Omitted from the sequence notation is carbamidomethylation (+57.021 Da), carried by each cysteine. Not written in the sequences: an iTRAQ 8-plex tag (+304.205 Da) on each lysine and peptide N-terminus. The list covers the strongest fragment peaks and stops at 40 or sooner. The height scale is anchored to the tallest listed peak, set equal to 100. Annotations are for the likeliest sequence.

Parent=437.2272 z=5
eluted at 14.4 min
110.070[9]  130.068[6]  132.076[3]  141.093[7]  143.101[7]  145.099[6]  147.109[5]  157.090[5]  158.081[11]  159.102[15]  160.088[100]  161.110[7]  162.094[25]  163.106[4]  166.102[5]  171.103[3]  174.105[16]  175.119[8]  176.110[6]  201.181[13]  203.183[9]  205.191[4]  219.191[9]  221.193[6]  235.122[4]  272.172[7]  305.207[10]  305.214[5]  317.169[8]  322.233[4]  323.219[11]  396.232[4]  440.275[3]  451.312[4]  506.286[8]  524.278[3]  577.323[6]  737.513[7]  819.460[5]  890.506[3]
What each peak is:
ion	m/z
y1	175.119
y2	272.172
y4	506.286
y5	577.323
b4	819.460
immonium H	110.070
cleaved tag	305.214
Ranking: {"TRQEWESAGQQAPHPR": "strong"}
Elemental formula: C86[13C]7H144N31[15N]O29; Theoretical neutral mass: 2181.0982 Da; Explained intensity: 13%; Bonds covered: 5 of 15; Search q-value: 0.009

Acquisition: Derived from Mus musculus. The proteins underwent trypsin digestion. Spectra from TripleTOF 5600.